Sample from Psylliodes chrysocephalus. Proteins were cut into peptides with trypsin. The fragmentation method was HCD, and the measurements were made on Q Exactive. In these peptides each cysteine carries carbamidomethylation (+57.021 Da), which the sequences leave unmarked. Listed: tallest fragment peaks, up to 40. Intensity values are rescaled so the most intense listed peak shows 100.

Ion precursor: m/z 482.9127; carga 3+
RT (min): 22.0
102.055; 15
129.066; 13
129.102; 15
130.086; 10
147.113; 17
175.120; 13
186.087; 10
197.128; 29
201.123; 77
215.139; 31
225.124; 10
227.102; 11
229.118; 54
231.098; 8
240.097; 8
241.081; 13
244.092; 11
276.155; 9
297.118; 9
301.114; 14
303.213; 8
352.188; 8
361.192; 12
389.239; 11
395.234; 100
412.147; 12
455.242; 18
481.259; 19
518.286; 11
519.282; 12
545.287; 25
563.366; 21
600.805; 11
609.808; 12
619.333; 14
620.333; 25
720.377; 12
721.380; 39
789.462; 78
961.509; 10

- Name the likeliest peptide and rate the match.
  VEEGAGDPEFIKR - very strong

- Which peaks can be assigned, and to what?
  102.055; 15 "imm E"
129.066; 13 "int. GA"
129.102; 15 "?"
130.086; 10 "?"
147.113; 17 "?"
175.120; 13 "y1"
186.087; 10 "int. GAG"
197.128; 29 "?"
201.123; 77 "a2"
215.139; 31 "?"
225.124; 10 "?"
227.102; 11 "int. PE"
229.118; 54 "b2"
231.098; 8 "?"
240.097; 8 "?"
241.081; 13 "?"
244.092; 11 "int. AGD"
276.155; 9 "?"
297.118; 9 "?"
301.114; 14 "int. GAGD"
303.213; 8 "y2"
352.188; 8 "?"
361.192; 12 "?"
389.239; 11 "?"
395.234; 100 "y6^2"
412.147; 12 "?"
455.242; 18 "?"
481.259; 19 "y8^2"
518.286; 11 "?"
519.282; 12 "?"
545.287; 25 "y10^2"
563.366; 21 "y4"
600.805; 11 "y11-H2O^2"
609.808; 12 "y11^2"
619.333; 14 "?"
620.333; 25 "?"
720.377; 12 "?"
721.380; 39 "?"
789.462; 78 "y6"
961.509; 10 "y8"

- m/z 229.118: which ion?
  The peak at m/z 229.118 is b2: the first 2 residues (VE), charge 1+.

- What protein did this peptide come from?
  Troponin T (PSYICH_LOCUS3557, A0A9P0CMD6), residues 30 to 42.